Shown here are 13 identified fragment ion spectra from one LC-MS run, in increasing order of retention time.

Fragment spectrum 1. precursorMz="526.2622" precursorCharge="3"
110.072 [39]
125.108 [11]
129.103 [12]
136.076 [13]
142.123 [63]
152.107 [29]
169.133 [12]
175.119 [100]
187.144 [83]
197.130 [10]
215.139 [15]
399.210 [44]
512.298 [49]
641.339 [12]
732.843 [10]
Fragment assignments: 175.119 (y1 +R) | 399.210 (y3 +SH) | 512.298 (y4 +L) | 641.339 (y5 +E) | 215.139 (b2 +LT) | 197.130 (b2-H2O) | 187.144 (a2) | 110.072 (imm H) | 136.076 (imm Y)
Leading candidate: LTGDREYTELSHR
ID confidence: 90%
Mods: none | Elemental formula: C66H105N21O24 | Intensity explained: 73% | Bond coverage: 5 of 12 | Observed mass: 1575.765 Da

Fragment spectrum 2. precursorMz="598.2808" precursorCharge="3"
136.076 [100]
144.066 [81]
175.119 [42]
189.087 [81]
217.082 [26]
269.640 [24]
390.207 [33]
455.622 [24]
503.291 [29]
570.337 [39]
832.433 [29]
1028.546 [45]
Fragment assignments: 175.119 (y1 +R) | 390.207 (y3 +SQ) | 503.291 (y4 +L) | 832.433 (y7 +SNQ) | 1028.546 (y9 +PV) | 217.082 (b2 +DT) | 189.087 (a2) | 136.076 (imm Y)
Leading candidate: DTYM[Oxidation]THPVSNQLSQR
ID confidence: 90%
Mods: oxidation on M4 | Elemental formula: C74H117N23O27S | Intensity explained: 70% | Bond coverage: 6 of 14 | Observed mass: 1791.821 Da

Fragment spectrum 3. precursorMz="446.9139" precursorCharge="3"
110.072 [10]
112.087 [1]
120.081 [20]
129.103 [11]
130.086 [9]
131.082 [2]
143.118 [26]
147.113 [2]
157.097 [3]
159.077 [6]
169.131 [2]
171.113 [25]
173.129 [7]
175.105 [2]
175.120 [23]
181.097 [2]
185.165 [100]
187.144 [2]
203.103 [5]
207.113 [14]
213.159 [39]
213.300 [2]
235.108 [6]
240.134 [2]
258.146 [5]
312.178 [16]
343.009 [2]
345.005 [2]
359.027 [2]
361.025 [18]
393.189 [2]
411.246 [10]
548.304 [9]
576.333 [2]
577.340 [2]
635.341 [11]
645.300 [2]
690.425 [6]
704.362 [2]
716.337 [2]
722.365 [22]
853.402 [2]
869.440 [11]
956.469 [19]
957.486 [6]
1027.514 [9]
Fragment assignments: 175.120 (y1 +R) | 312.178 (y2 +H) | 411.246 (y3 +V) | 548.304 (y4 +H) | 635.341 (y5 +S) | 722.365 (y6 +S) | 869.440 (y7 +F) | 956.469 (y8 +S) | 1027.514 (y9 +A) | 213.159 (b2 +VI) | 704.362 (y6-H2O) | 185.165 (a2) | 131.082 (AS-CO internal) | 143.118 (VA-CO internal) | 159.077 (AS internal) | 171.113 (VA internal) | 207.113 (SF-CO internal) | 235.108 (SF internal) | 240.134 (VAS-H2O internal) | 258.146 (VAS internal) | 110.072 (imm H) | 112.087 (imm R-NH3) | 120.081 (imm F)
Leading candidate: VIVASFSSHVHR
ID confidence: 99%
Mods: none | Elemental formula: C60H95N19O16 | Intensity explained: 81% | Bond coverage: 10 of 11 | Observed mass: 1337.720 Da

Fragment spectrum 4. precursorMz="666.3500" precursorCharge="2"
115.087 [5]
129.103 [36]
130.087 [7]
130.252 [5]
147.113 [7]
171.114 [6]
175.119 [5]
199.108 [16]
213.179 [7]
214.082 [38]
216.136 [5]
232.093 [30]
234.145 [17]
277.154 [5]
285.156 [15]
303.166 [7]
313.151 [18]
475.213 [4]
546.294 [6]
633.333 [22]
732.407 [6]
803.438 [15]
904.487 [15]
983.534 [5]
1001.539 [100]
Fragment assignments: 175.119 (y1 +R) | 633.333 (y6) | 732.407 (y7 +V) | 803.438 (y8 +A) | 904.487 (y9 +T) | 1001.539 (y10 +P) | 232.093 (b3 +SGS) | 983.534 (y10-H2O) | 214.082 (b3-H2O) | 313.151 (b4-H2O) | 171.114 (AV internal) | 199.108 (PT internal) | 285.156 (ANV internal)
Leading candidate: SGSVPTAVSANVSR
ID confidence: 99%
Mods: none | Elemental formula: C54H94N18O21 | Intensity explained: 72% | Bond coverage: 7 of 13 | Observed mass: 1330.685 Da

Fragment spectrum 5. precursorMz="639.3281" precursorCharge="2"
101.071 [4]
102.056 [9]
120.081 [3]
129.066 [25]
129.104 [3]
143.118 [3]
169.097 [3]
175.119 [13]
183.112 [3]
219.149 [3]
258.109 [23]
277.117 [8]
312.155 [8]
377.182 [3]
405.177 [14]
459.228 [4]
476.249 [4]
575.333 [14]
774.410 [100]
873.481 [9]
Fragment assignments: 175.119 (y1 +R) | 774.410 (y8) | 873.481 (y9 +V) | 129.066 (b2 +GA) | 258.109 (b3 +E) | 405.177 (b4 +F) | 101.071 (a2) | 377.182 (a4) | 169.097 (PA internal) | 277.117 (EF internal) | 102.056 (imm E) | 120.081 (imm F)
Leading candidate: GAEFVPATTAASR
ID confidence: 90%
Mods: none | Elemental formula: C55H88N16O19 | Intensity explained: 84% | Bond coverage: 5 of 12 | Observed mass: 1276.642 Da

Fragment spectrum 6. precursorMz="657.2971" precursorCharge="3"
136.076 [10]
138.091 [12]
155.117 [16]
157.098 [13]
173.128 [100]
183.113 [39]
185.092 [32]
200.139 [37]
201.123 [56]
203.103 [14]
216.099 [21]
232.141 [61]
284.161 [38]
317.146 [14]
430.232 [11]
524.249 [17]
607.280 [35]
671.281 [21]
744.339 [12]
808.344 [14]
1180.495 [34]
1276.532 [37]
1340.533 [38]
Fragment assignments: 232.141 (y2 +GR) | 524.249 (y4 +YE) | 671.281 (y5 +M[Oxidation]) | 808.344 (y6 +H) | 1180.495 (y10) | 1340.533 (y11 +C[Carbamidomethyl]) | 201.123 (b2 +VT) | 607.280 (y5-CH4SO) | 744.339 (y6-CH4SO) | 1276.532 (y11-CH4SO) | 183.113 (b2-H2O) | 284.161 (b3-H2O) | 173.128 (a2) | 185.092 (TT-H2O internal) | 203.103 (TT internal) | 216.099 (TN internal) | 317.146 (TTN internal) | 430.232 (TTNI internal) | 136.076 (imm Y)
Leading candidate: VTTTNIC[Carbamidomethyl]GSDLHM[Oxidation]YEGR
ID confidence: 90%
Mods: carbamidomethylation on C7 and oxidation on M13 | Elemental formula: C80H128N24O30S2 | Intensity explained: 89% | Bond coverage: 7 of 16 | Observed mass: 1968.869 Da

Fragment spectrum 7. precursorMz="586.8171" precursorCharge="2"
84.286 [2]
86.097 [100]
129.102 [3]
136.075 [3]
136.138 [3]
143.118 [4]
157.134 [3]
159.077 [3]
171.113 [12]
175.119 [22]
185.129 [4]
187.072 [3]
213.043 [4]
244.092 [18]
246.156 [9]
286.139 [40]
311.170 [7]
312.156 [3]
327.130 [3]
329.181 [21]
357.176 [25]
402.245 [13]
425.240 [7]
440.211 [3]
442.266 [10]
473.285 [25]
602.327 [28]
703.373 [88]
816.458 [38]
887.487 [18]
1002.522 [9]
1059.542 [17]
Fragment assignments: 175.119 (y1 +R) | 246.156 (y2 +A) | 402.245 (y4 +GV) | 473.285 (y5 +A) | 602.327 (y6 +E) | 703.373 (y7 +T) | 816.458 (y8 +L) | 887.487 (y9 +A) | 1002.522 (y10 +D) | 1059.542 (y11 +G) | 171.113 (b2 +LG) | 286.139 (b3 +D) | 357.176 (b4 +A) | 143.118 (a2) | 329.181 (a4) | 157.134 (AL-CO internal) | 159.077 (DA-CO internal) | 185.129 (AL internal) | 187.072 (DA internal) | 244.092 (GDA internal) | 86.097 (imm L/I)
Leading candidate: LGDALTEAGVAR
ID confidence: 99%
Mods: none | Elemental formula: C49H85N15O18 | Intensity explained: 91% | Bond coverage: 10 of 11 | Observed mass: 1171.620 Da

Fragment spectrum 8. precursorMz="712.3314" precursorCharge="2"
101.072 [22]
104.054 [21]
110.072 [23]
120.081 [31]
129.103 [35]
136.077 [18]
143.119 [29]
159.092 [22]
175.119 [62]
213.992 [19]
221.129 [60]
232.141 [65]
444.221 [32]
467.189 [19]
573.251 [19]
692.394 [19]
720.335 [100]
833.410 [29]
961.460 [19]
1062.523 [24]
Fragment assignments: 175.119 (y1 +R) | 232.141 (y2 +G) | 444.221 (y4 +PD) | 720.335 (y6 +FE) | 833.410 (y7 +I) | 1062.523 (y9 +TQ) | 101.072 (imm Q) | 104.054 (imm M) | 120.081 (imm F)
Leading candidate: MTETQIFEPDGR
ID confidence: 98%
Mods: none | Elemental formula: C60H94N16O22S | Intensity explained: 58% | Bond coverage: 6 of 11 | Observed mass: 1422.648 Da

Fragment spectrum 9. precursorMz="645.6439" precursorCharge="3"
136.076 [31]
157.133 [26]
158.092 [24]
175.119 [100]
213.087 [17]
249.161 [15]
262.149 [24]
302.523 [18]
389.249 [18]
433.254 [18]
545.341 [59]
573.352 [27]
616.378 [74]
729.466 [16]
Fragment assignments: 175.119 (y1 +R) | 389.249 (y3 +IT) | 545.341 (y5 +GV) | 616.378 (y6 +A) | 729.466 (y7 +L) | 158.092 (y1-NH3) | 213.087 (DP internal)
Leading candidate: [Gln->pyro-Glu]-QDPDHETRDELAGVITR
ID confidence: 90%
Mods: cyclisation to pyroglutamate on the N-terminus | Elemental formula: C80H127N25O31 | Intensity explained: 66% | Bond coverage: 5 of 16 | Observed mass: 1933.910 Da

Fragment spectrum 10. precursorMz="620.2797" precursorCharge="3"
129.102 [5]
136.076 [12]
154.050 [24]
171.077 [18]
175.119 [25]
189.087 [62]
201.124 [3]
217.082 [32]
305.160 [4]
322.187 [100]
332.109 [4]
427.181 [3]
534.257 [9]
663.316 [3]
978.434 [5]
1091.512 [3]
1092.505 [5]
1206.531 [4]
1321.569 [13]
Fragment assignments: 175.119 (y1 +R) | 322.187 (y2 +F) | 663.316 (y5 +EPD) | 217.082 (b2 +SE) | 332.109 (b3 +D) | 305.160 (y2-NH3) | 189.087 (a2)
Leading candidate: SEDDLAFFRDEPDFR
ID confidence: 90%
Mods: none | Elemental formula: C82H115N21O29 | Intensity explained: 69% | Bond coverage: 5 of 14 | Observed mass: 1857.817 Da

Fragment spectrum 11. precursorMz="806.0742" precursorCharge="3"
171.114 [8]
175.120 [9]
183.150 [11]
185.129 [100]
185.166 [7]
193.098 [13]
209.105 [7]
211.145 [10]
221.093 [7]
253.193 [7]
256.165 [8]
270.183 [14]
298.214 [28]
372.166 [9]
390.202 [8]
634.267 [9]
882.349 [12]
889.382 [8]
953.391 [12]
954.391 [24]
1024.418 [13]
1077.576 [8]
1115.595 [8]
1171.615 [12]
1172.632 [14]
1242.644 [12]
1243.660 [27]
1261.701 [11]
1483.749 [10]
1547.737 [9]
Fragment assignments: 390.202 (y4) | 634.267 (y6 +DE) | 882.349 (y8 +TM[Oxidation]) | 953.391 (y9 +A) | 1024.418 (y10 +A) | 1547.737 (y15) | 185.129 (b2 +AI) | 298.214 (b3 +L) | 1261.701 (b12-H2O) | 183.150 (PL-CO internal) | 209.105 (AH internal) | 211.145 (PL internal) | 256.165 (LAA internal) | 372.166 (YAH internal)
Leading candidate: AILAEYAHPLVTLAATM[Oxidation]DEGADK
ID confidence: 90%
Mods: oxidation on M17 | Elemental formula: C106H170N26O36S | Intensity explained: 57% | Bond coverage: 8 of 22 | Observed mass: 2415.201 Da

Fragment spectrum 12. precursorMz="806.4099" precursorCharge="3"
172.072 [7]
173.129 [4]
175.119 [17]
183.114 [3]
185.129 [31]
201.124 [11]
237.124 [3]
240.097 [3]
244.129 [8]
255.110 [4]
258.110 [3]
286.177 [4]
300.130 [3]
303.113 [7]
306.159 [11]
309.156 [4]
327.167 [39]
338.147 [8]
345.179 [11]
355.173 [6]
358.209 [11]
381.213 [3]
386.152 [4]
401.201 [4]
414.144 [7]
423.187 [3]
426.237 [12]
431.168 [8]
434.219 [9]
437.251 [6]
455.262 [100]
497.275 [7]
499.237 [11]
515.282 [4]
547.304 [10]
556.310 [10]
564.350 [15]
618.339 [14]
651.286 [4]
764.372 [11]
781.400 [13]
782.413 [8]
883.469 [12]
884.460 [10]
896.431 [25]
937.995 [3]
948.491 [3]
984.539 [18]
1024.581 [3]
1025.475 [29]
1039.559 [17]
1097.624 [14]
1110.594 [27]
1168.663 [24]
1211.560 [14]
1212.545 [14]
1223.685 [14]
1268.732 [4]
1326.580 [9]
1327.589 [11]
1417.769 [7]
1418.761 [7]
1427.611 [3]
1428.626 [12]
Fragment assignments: 175.119 (y1 +R) | 564.350 (y4 +LYL) | 883.469 (y7 +GFD) | 1039.559 (y9 +GV) | 1110.594 (y10 +A) | 1223.685 (y11 +I) | 1417.769 (y13 +GH) | 300.130 (b4) | 431.168 (b5 +M) | 414.144 (b5-NH3) | 1418.761 (y13+i)
Leading candidate: GAGNMLGAEQAGHIAGVGFDLYLR
ID confidence: 90%
Mods: none | Elemental formula: C106H165N31O32S | Intensity explained: 18% | Bond coverage: 9 of 23 | Observed mass: 2416.208 Da
Probable second peptide in the scan: LATDWEDYALQMR, 2+, precursor 806.38. Ions: 185.129 (b2) | 286.177 (b3) | 306.159 (y2) | 401.201 (b4) | 434.219 (y3) | 547.304 (y4) | 618.339 (y5) | 781.400 (y6) | 896.431 (y7) | 1025.475 (y8) | 1326.580 (y10)

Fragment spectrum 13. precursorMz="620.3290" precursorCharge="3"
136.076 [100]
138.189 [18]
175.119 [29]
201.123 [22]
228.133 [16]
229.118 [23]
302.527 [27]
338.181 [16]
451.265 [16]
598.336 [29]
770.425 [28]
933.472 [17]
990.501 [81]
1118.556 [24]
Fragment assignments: 175.119 (y1 +R) | 338.181 (y2 +Y) | 451.265 (y3 +L) | 598.336 (y4 +F) | 770.425 (y6 +TA) | 933.472 (y7 +Y) | 990.501 (y8 +G) | 1118.556 (y9 +Q) | 229.118 (b2 +ID) | 201.123 (a2) | 228.133 (VQ internal) | 136.076 (imm Y)
Leading candidate: IDAGATLVQGYTAFLYR
ID confidence: 85%
Not ruled out: LDAGATLVQGYTAFLYR (10%)
I/L variants: identical fragment masses.
Mods: none | Elemental formula: C86H131N21O25 | Intensity explained: 90% | Bond coverage: 9 of 16 | Observed mass: 1857.965 Da

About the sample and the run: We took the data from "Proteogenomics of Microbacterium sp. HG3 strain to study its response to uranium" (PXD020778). The biological source of the sample is Microbacterium sp. Conditions of this sample: strain: HG3. The peptides come from proteins digested with trypsin. Instrument | Q Exactive HF.